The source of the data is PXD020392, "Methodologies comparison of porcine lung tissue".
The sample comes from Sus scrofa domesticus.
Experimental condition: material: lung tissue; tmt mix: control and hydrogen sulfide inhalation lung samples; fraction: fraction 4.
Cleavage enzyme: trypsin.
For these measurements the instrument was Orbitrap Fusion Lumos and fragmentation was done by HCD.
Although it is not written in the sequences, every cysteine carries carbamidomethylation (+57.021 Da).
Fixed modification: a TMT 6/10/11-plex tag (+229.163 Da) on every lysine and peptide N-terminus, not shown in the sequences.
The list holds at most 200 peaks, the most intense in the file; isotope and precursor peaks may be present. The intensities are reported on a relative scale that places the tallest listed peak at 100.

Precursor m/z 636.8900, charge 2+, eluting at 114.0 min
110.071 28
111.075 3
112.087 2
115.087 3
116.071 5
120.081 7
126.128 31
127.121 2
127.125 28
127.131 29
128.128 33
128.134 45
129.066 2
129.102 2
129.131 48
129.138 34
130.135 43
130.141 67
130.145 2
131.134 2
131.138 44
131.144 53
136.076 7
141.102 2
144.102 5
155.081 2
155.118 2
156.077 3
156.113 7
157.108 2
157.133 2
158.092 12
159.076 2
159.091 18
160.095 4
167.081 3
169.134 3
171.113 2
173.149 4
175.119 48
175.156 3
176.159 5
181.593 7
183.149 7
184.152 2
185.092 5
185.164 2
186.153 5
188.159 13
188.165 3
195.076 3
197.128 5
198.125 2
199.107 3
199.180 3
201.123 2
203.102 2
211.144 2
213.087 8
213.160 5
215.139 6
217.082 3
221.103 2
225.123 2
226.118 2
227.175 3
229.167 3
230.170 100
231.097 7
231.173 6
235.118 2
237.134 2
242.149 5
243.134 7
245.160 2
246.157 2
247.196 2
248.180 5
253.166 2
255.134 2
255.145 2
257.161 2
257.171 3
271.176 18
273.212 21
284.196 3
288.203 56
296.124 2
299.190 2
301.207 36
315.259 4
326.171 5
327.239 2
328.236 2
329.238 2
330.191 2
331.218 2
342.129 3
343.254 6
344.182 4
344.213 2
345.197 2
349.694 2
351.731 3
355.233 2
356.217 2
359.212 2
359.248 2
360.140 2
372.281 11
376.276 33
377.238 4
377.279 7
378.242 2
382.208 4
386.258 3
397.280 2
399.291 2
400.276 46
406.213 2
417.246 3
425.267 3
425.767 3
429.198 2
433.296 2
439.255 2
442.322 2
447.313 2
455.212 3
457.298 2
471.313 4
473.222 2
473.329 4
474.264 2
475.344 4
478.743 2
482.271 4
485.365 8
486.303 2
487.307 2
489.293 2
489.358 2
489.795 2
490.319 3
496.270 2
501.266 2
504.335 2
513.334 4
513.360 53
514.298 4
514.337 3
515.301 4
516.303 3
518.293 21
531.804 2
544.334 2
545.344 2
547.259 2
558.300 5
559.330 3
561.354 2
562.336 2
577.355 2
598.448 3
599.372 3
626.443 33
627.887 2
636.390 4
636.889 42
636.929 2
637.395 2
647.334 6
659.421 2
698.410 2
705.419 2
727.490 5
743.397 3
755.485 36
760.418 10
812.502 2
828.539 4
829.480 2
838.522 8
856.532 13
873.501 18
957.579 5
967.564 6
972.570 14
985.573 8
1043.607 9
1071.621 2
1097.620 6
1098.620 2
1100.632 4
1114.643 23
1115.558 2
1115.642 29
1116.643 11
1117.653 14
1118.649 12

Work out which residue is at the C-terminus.
That is arginine (R).

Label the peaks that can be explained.
175.119 → y1 +R
288.203 → y2 +L
417.246 → y3 +E
518.293 → y4 +T
647.334 → y5 +E
760.418 → y6 +L
873.501 → y7 +I
972.570 → y8 +V
301.207 → b1 +A
400.276 → b2 +V
513.360 → b3 +I
626.443 → b4 +L
755.485 → b5 +E
856.532 → b6 +T
985.573 → b7 +E
157.108 → y1-H2O
158.092 → y1-NH3
271.176 → y2-NH3
501.266 → y4-NH3
743.397 → y6-NH3
838.522 → b6-H2O
967.564 → b7-H2O
273.212 → a1
372.281 → a2
485.365 → a3
598.448 → a4
727.490 → a5
828.539 → a6
957.579 → a7
627.887 → precursor-H2O++
636.889 → precursor++
185.164 → int. VI-CO
199.180 → int. IL-CO
203.102 → int. ET-CO
213.087 → int. ET-H2O
213.160 → int. VI
215.139 → int. LE-CO
225.123 → int. LE-H2O
227.175 → int. IL
231.097 → int. ET
243.134 → int. LE
326.171 → int. LET-H2O
342.129 → int. ETE-H2O
344.182 → int. LET
356.217 → int. ILE
360.140 → int. ETE
473.222 → int. LETE
112.087 → imm R-NH3
230.170 → intact tag
126.128 → tag reporter
127.121 → tag reporter
127.125 → tag reporter
127.131 → tag reporter
128.128 → tag reporter
128.134 → tag reporter
129.131 → tag reporter
129.138 → tag reporter
130.135 → tag reporter
130.141 → tag reporter
130.145 → tag reporter
131.134 → tag reporter
131.138 → tag reporter
131.144 → tag reporter
231.173 → intact tag M+1
637.395 → precursor++ M+1

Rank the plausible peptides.
AVILETELR - confident, 99%

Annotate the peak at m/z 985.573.
The peak at m/z 985.573 is b7: the first 7 residues (AVILETE), charge 1+.

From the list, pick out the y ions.
y1, y2, y3, y4, y5, y6, y7 and y8.

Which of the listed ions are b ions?
b1, b2, b3, b4, b5, b6 and b7.